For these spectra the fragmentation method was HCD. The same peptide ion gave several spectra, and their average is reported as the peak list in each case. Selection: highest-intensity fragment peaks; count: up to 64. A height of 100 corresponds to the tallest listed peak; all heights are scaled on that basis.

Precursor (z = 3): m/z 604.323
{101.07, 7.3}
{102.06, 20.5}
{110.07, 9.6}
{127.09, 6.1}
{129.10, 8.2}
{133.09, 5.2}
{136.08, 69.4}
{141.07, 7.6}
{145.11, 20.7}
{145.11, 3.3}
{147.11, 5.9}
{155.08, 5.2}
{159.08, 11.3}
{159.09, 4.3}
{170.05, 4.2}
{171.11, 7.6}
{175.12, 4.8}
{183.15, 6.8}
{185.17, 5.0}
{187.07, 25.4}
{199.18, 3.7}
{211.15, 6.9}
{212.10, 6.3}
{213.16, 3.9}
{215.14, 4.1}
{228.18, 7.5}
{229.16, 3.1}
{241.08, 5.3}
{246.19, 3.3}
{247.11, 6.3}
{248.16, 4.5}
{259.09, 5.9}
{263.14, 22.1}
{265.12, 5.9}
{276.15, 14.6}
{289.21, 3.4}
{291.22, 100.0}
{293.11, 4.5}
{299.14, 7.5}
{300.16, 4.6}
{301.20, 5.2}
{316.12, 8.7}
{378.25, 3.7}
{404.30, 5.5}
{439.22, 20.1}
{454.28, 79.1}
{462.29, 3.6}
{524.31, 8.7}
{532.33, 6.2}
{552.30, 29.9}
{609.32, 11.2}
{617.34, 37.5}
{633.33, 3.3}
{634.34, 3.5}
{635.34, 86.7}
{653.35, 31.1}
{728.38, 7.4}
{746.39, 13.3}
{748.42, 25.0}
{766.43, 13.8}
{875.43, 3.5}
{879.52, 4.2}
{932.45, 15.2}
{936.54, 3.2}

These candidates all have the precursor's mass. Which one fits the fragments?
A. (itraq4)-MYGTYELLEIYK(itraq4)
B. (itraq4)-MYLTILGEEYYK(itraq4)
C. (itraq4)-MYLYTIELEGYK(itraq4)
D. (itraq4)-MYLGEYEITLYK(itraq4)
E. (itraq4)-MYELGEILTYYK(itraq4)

B: (itraq4)-MYLTILGEEYYK(itraq4). The b and y ions that match come to 4 for A, 13 for B, 5 for C, 6 for D and 5 for E.

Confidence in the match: 0.99
Peak annotations: 291.22 [y1], 635.34 [b4-H2O], 454.28 [y2], 136.08 [immonium Y], 617.34 [y3], 653.35 [b4], 552.30 [b3], 187.07 [GE internal], 748.42 [b5-H2O], 145.11 [tag ion], 102.06 [immonium E], 439.22 [b2], 932.45 [y6], 276.15 [b1], 766.43 [b5], 746.39 [y4], 159.08 [GE-CO internal], 524.31 [a3], 316.12 [GEE internal], 171.11 [LG internal], 728.38 [y4-H2O], 259.09 [EE internal], 265.12 [EY-CO internal], 241.08 [EE-H2O internal], 300.16 [LGE internal], 293.11 [EY internal], 248.16 [a1], 879.52 [b6], 215.14 [LT internal], 875.43 [y5], 936.54 [b7]